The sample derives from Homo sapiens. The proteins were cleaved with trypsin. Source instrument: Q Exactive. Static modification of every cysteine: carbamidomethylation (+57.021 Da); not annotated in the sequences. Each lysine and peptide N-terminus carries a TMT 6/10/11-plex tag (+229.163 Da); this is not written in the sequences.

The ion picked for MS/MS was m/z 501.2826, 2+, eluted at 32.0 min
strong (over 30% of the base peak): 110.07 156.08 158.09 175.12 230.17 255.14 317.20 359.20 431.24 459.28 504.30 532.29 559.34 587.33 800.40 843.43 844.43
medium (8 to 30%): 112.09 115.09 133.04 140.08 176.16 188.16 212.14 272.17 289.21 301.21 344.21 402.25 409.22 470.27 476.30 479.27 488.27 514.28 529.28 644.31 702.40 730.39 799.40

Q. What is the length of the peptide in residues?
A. It contains 7 residues.

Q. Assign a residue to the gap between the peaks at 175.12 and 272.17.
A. The peaks are 97.05 apart, matching proline (P) with residue mass 97.05.

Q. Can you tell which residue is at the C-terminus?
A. R (arginine).

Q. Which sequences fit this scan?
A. SNTPTPR, probability 98%

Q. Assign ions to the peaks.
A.
175.12 → y1+ +R
272.17 → y2+ +P
470.27 → y4+ +PT
317.20 → b1+ +S
431.24 → b2+ +N
532.29 → b3+ +T
730.39 → b5+ +PT
158.09 → y1-NH3+
255.14 → y2-NH3+
514.28 → b3-H2O+
289.21 → a1+
504.30 → a3+
702.40 → a5+
112.09 → R-NH3 immonium
230.17 → cleaved tag

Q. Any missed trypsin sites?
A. No site was missed.

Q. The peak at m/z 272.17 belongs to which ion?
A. Peak m/z 272.17 -> y2+: the last 2 residues (PR), charge 1+.

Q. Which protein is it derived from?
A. Transducin-like enhancer protein 3 (TLE3, Q04726), residues 317 to 323; the same sequence is also encoded elsewhere (other genes: 1).

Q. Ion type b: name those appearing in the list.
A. b1, b2, b3 and b5.